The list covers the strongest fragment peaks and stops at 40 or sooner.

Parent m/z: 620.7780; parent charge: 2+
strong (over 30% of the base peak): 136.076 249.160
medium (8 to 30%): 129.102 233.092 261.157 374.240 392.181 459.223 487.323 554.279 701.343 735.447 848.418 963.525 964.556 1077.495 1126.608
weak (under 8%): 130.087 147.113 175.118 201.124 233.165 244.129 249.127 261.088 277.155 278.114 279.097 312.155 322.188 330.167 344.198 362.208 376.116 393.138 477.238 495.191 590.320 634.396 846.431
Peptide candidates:
* YNDFFTMFR (0.99)
PTMs: none | Chemical formula: C59H77N13O15S | Calculated mass: 1239.5383 Da | Share of listed intensity explained: 42% | Bonds covered: 7 of 8
Labelled peaks:
- 136.076: imm(Y)
- 175.118: y1
- 261.088: b2-NH3
- 278.114: b2
- 322.188: y2
- 376.116: b3-NH3
- 393.138: b3
- 554.279: y4
- 701.343: y5
- 848.418: y6
- 1077.495: y8

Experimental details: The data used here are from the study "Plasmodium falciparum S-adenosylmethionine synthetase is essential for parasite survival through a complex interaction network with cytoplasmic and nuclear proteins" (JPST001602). The sample: organism: Plasmodium falciparum; strain: NF54; extract: streptavidin pull-down of biotinylated proteins; method: nanoLC-MS/MS Orbitrap Exploris 480 DDA positive mode. Digestion protease: trypsin. The fragmentation method was HCD.